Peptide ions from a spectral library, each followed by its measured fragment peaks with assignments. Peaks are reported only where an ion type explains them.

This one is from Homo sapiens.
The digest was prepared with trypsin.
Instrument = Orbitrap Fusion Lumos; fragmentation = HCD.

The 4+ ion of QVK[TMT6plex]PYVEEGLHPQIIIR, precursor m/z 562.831
    (110.071 0.38) <imm. H>
    (136.075 0.07) <imm. Y>
    (175.118 0.17) <y1>
    (226.118 0.12) <int(PQ)>
    (229.117 0.05) <int(VE)>
    (230.170 0.17) <tag ion>
    (233.128 0.27) <int(PY-CO)>
    (261.123 0.19) <int(PY)>
    (339.202 0.06) <int(PQI)>
    (341.727 0.13) <b4²⁺>
    (360.192 0.06) <int(PYV)>
    (361.732 0.07) <y6-NH3²⁺>
    (370.245 0.26) <y6²⁺>
    (401.288 0.11) <y3>
    (423.258 0.06) <b5²⁺>
    (438.775 0.10) <y7²⁺>
    (489.235 0.04) <int(PYVE)>
    (514.372 0.24) <y4>
    (523.827 0.06) <y9²⁺>
    (585.393 0.30) <b3>
    (588.349 0.08) <y10²⁺>
    (625.404 0.06) <y5-NH3>
    (630.346 0.09) <b9²⁺>
    (642.430 0.23) <y5>
    (643.865 0.08) <y11-H2O²⁺>
    (652.871 0.12) <y11²⁺>
    (686.891 0.05) <b10²⁺>
    (702.405 0.15) <y12²⁺>
    (702.906 0.17) <y12²⁺ M+1>
    (722.458 0.05) <y6-NH3>
    (739.483 1.00) <y6>
    (755.424 0.08) <b11²⁺>
    (755.920 0.08) <b11²⁺ M+1>
    (783.935 0.09) <y13²⁺>
    (784.438 0.11) <y13²⁺ M+1>
    (832.468 0.06) <y14²⁺>
    (876.542 0.17) <y7>
    (1046.651 0.10) <y9>
    (1175.686 0.07) <y10>
    (1304.745 0.05) <y11>
Probability: 99%

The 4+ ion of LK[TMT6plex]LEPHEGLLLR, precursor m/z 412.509
    (110.071 0.72) <imm. H>
    (158.092 0.15) <y1-NH3>
    (175.119 0.84) <y1>
    (207.124 0.31) <int(PH-CO)>
    (227.175 0.10) <b2-H2O²⁺>
    (230.170 0.98) <tag ion>
    (235.119 0.62) <int(PH)>
    (239.114 0.07) <int(HE-CO)>
    (249.098 0.06) <int(HE-H2O)>
    (267.109 0.12) <int(HE)>
    (271.177 0.27) <y2-NH3>
    (283.715 0.33) <b3-H2O²⁺>
    (288.203 0.78) <y2>
    (292.721 0.17) <b3²⁺>
    (316.535 0.06) <b6³⁺>
    (346.152 0.13) <int(EPH-H2O)>
    (364.162 0.11) <int(EPH)>
    (378.556 0.08) <b8³⁺>
    (384.262 0.11) <y3-NH3>
    (401.288 0.85) <y3>
    (405.769 0.17) <b5²⁺>
    (419.252 0.47) <y7²⁺>
    (421.184 0.08) <int(PHEG)>
    (465.293 0.10) <b6-H2O²⁺>
    (467.778 0.17) <y8²⁺>
    (471.350 0.58) <b2>
    (474.298 0.61) <b6²⁺>
    (514.371 0.24) <y4>
    (523.293 0.10) <y9-H2O²⁺>
    (558.325 0.07) <b8-H2O²⁺>
    (567.330 0.21) <b8²⁺>
    (571.393 1.00) <y5>
    (584.433 0.11) <b3>
    (682.425 0.16) <y6-H2O>
    (685.480 0.07) <a4>
    (700.435 0.81) <y6>
    (713.475 0.34) <b4>
    (837.492 0.23) <y7>
    (934.545 0.11) <y8>
Probability: 99%